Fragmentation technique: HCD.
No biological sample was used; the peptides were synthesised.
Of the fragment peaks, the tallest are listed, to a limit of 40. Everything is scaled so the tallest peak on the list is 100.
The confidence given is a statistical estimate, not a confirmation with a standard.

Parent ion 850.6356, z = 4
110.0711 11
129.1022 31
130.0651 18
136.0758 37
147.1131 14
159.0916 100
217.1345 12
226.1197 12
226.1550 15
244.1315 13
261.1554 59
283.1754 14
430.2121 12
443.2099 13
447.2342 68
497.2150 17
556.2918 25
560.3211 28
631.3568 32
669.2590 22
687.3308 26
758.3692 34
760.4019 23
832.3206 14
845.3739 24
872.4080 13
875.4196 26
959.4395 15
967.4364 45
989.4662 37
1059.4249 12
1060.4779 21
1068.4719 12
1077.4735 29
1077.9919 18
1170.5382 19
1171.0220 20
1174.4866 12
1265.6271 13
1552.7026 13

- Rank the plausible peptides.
  GPKC(cam)LMANSTWGYPFHDGDYLNDEALWNK
Assignment confidence: 99%
Not ruled out: none

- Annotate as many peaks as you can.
  147.1131 (y1 +K), 261.1554 (y2 +N), 447.2342 (y3 +W), 560.3211 (y4 +L), 631.3568 (y5 +A), 760.4019 (y6 +E), 875.4196 (y7 +D), 989.4662 (y8 +N), 1265.6271 (y10 +YL), 1552.7026 (y13 +DGD), 845.3739 (y14++ +H), 967.4364 (y16++ +PF), 1077.4735 (y18++ +GY), 1170.5382 (y19++ +W), 283.1754 (b3 +GPK), 443.2099 (b4 +C(cam)), 556.2918 (b5 +L), 687.3308 (b6 +M), 758.3692 (b7 +A), 872.4080 (b8 +N), 959.4395 (b9 +S), 1060.4779 (b10 +T), 129.1022 (y1-H2O), 244.1315 (y2-NH3), 430.2121 (y3-NH3), 1068.4719 (y18-H2O++), 1059.4249 (b19-NH3++), 226.1550 (internal-PK), 497.2150 (internal-PFHD), 669.2590 (internal-PFHDGD), 110.0711 (imm. H), 136.0758 (imm. Y), 159.0916 (imm. W)

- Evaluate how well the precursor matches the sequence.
  Computed m/z 850.6354, giving +0.2 ppm error.

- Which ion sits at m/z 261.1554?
  The ion y2 gives the peak at m/z 261.1554; it corresponds to the last 2 residues (NK), charge 1+.

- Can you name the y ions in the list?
  y1, y2, y3, y4, y5, y6, y7, y8, y10, y13, y14, y16, y18 and y19.

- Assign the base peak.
  That's imm. W at m/z 159.0916, in other words the immonium ion of tryptophan.